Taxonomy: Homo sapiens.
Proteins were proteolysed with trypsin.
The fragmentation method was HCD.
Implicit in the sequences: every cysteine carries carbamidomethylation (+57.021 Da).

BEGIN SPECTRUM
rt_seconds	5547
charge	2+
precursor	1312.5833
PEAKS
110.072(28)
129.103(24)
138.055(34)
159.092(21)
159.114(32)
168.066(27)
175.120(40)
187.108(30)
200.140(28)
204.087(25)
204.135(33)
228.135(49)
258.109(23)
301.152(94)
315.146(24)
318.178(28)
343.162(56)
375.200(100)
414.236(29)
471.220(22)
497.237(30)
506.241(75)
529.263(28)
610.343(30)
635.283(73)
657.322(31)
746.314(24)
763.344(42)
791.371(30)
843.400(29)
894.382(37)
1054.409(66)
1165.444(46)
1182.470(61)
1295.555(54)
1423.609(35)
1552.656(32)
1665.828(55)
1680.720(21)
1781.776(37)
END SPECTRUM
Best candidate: SVNLDQWTQEQIQCMQEMGNGK (99%)
Chemical formula: C107H170N32O39S3 | Calculated monoisotopic mass: 2623.1465 Da | Matched intensity: 81% | Bond coverage: 19 of 21 | Observed mass: 2623.152 Da | Residues the ladder does not order: S1-V2, G21-K22
Matched peaks: y2 at 204.135, y3 at 318.178, y4 at 375.200, y5 at 506.241, y6 at 635.283, y7 at 763.344, y8 at 894.382, y9 at 1054.409, y10 at 1182.470, y11 at 1295.555, y12 at 1423.609, y13 at 1552.656, y14 at 1680.720, y15 at 1781.776, b2 at 187.108, b3 at 301.152, b4 at 414.236, b5 at 529.263, b6 at 657.322, b7 at 843.400, y1-18 at 129.103, y7-17 at 746.314, y10-17 at 1165.444, a2 at 159.114, int NL-28 at 200.140, int NL at 228.135, int QE at 258.109, int QW at 315.146, int NLD at 343.162, int NLDQ at 471.220, imm. W at 159.092